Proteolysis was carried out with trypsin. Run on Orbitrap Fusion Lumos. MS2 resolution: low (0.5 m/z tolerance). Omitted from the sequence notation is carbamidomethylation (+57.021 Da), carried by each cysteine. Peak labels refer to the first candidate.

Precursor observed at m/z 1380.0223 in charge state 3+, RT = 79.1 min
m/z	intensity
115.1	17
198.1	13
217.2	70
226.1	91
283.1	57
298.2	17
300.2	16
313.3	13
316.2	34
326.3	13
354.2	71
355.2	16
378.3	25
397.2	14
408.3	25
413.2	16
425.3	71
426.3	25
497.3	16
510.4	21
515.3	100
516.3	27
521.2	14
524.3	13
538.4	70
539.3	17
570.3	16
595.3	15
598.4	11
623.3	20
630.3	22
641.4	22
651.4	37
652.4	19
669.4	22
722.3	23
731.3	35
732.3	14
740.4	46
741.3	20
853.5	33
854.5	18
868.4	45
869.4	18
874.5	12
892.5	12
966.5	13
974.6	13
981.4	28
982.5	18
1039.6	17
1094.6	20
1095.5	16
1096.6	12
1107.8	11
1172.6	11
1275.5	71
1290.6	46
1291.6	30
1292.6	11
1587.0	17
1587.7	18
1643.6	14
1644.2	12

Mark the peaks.
217.2 = b2, 298.2 = b3-H2O, 316.2 = b3, 378.3 = y3, 413.2 = b4, 497.3 = y4-H2O, 515.3 = y4, 516.3 = y4 isotope, 524.3 = b5-NH3, 570.3 = a6, 598.4 = b6, 630.3 = y5, 641.4 = a7, 651.4 = b7-H2O, 652.4 = b7-H2O isotope, 669.4 = b7, 722.3 = b8-H2O, 731.3 = y6, 732.3 = y6 isotope, 740.4 = b8, 741.3 = b8 isotope, 853.5 = b9, 854.5 = b9 isotope, 868.4 = y7, 869.4 = y7 isotope, 966.5 = b10, 981.4 = y8, 982.5 = y8 isotope, 1039.6 = y18 2+, 1094.6 = y9 or b12, 1172.6 = y20 2+, 1290.6 = y11, 1291.6 = y11 isotope, 1587.0 = y29 2+, 1643.6 = y30 2+

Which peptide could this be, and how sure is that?
TDVPQGAAILGAISGAHHVHQMAEHYGVPVILHTDHCAK 99%